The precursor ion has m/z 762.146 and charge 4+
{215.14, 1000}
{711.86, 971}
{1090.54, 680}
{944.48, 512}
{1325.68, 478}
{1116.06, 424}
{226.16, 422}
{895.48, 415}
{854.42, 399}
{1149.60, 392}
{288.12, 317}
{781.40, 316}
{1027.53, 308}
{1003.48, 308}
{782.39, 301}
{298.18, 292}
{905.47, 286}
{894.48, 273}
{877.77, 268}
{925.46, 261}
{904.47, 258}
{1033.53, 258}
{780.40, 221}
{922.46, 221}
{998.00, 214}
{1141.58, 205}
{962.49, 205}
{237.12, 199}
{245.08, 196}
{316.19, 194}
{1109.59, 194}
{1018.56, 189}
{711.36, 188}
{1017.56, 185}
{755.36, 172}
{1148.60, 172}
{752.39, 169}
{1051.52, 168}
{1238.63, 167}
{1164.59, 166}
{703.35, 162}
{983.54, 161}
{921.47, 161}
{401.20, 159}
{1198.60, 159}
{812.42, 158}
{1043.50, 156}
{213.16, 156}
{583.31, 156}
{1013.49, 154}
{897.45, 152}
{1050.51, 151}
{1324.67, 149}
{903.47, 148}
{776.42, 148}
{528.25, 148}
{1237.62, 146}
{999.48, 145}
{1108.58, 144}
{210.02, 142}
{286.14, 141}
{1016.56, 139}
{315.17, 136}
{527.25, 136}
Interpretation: TITVSAELPKPSISSN(+0.98)NSKPVEDKDAVAF (prob. 45%); else TITVSAELPKPSISSNN(+0.98)SKPVEDKDAVAF (prob. 45%)
These differ only in where the modification sits.
From protein: Cell adhesion molecule CEACAM5 (CEACAM5, P06731)
Position in protein: 493-521
Organism: Homo sapiens
Precursor neutral mass: 3044.555 Da
Annotated peaks, taking the likeliest candidate:
{215.14, 1000} [b2]
{711.86, 971} [?]
{1090.54, 680} [y10]
{944.48, 512} [y27³⁺]
{1325.68, 478} [?]
{1116.06, 424} [y21²⁺]
{226.16, 422} [?]
{895.48, 415} [?]
{854.42, 399} [?]
{1149.60, 392} [?]
{288.12, 317} [int. SAE]
{781.40, 316} [?]
{1027.53, 308} [?]
{1003.48, 308} [y19²⁺]
{782.39, 301} [?]
{298.18, 292} [b3-H2O]
{905.47, 286} [b18-H2O²⁺]
{894.48, 273} [b9-H2O]
{877.77, 268} [y25³⁺]
{925.46, 261} [?]
{904.47, 258} [?]
{1033.53, 258} [?]
{780.40, 221} [?]
{922.46, 221} [?]
{998.00, 214} [?]
{1141.58, 205} [?]
{962.49, 205} [?]
{237.12, 199} [y2]
{245.08, 196} [?]
{316.19, 194} [b3]
{1109.59, 194} [?]
{1018.56, 189} [?]
{711.36, 188} [?]
{1017.56, 185} [?]
{755.36, 172} [?]
{1148.60, 172} [?]
{752.39, 169} [?]
{1051.52, 168} [?]
{1238.63, 167} [?]
{1164.59, 166} [?]
{703.35, 162} [?]
{983.54, 161} [?]
{921.47, 161} [?]
{401.20, 159} [int. SAEL]
{1198.60, 159} [b23²⁺]
{812.42, 158} [?]
{1043.50, 156} [?]
{213.16, 156} [?]
{583.31, 156} [?]
{1013.49, 154} [?]
{897.45, 152} [?]
{1050.51, 151} [?]
{1324.67, 149} [?]
{903.47, 148} [?]
{776.42, 148} [?]
{528.25, 148} [?]
{1237.62, 146} [?]
{999.48, 145} [?]
{1108.58, 144} [?]
{210.02, 142} [?]
{286.14, 141} [int. DAV]
{1016.56, 139} [?]
{315.17, 136} [int. KDA]
{527.25, 136} [?]

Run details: The sample material stems from Homo sapiens. The sample: material: lung tissue; clinical group: lung adenocarcinoma tumor; method: nanoLC-MS/MS, Q Exactive Plus, data-dependent, label-free. Fragmented using HCD.